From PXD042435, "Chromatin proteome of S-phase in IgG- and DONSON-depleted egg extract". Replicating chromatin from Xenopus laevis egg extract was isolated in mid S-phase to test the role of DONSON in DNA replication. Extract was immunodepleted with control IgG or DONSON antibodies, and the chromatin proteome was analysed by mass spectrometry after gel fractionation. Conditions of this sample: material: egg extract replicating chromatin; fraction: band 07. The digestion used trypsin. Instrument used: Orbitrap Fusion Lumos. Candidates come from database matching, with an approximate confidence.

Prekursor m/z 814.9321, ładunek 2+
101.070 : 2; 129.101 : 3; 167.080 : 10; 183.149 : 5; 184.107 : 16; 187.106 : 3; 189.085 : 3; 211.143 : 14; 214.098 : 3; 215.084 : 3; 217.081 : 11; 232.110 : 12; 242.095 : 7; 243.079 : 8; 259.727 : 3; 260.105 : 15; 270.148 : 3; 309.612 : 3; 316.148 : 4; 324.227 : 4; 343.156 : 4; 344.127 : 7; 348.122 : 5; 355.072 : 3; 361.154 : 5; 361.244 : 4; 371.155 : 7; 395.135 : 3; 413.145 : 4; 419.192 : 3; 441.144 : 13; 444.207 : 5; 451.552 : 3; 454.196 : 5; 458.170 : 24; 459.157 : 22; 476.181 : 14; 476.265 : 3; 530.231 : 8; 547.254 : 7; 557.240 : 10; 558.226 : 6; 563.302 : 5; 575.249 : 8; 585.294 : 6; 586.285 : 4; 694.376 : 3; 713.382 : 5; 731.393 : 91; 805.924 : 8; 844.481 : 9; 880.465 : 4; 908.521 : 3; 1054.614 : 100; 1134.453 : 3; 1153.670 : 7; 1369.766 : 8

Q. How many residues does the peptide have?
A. Number of residues: 15.

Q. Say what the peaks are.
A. a1 at 101.070, y1-H2O at 129.101, PL-CO internal at 183.149, TD-CO internal at 189.085, PL internal at 211.143, TD internal at 217.081, a2 at 232.110, b2-H2O at 242.095, b2-NH3 at 243.079, b2 at 260.105, TDV internal at 316.148, PLI internal at 324.227, b3-NH3 at 344.127, MTD internal at 348.122, b3 at 361.154, y3 at 361.244, PASD internal at 371.155, b4-H2O at 458.170, b4-NH3 at 459.157, b4 at 476.181, y4 at 476.265, a5 at 547.254, b5-H2O at 557.240, b5-NH3 at 558.226, y5 at 563.302, b5 at 575.249, y7-H2O at 713.382, y7 at 731.393, precursor-H2O^2 at 805.924, y8 at 844.481, b8-H2O at 880.465, y10 at 1054.614, y11 at 1153.670, y13 at 1369.766

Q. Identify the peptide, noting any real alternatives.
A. QMTDVPLIPASDTLK, probability 0.99